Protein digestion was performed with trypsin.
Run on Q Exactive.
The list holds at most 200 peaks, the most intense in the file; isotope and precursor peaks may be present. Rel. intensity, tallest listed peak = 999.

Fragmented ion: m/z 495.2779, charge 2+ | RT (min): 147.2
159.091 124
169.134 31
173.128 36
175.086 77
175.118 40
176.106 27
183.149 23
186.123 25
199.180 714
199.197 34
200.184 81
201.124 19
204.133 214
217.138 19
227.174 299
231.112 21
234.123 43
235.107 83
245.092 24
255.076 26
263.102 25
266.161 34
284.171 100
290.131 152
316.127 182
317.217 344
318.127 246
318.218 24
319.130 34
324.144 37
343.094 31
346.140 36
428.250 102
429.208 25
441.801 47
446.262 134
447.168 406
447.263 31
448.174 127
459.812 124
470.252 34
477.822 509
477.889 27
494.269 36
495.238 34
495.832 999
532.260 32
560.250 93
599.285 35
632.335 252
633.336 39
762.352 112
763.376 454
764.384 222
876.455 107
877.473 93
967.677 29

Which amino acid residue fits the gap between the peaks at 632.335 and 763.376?
The match is methionine (M): gap 131.041, residue mass 131.040.

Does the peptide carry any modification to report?
No modifications to list.

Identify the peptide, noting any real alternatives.
LLMWEIGK (0.99)

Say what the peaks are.
204.133: y2
317.217: y3
446.262: y4
632.335: y5
763.376: y6
876.455: y7
227.174: b2
186.123: y2-H2O
428.250: y4-H2O
199.180: a2
290.131: int(MW-CO)
316.127: int(WE)
318.127: int(MW)
429.208: int(WEI)
447.168: int(MWE)
560.250: int(LMWE)
159.091: imm W
200.184: a2 13C
318.218: y3 13C
319.130: int(MW) 13C
447.263: y4 13C
448.174: int(MWE) 13C
633.336: y5 13C
764.384: y6 13C

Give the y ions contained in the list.
y2, y3, y4, y5, y6 and y7.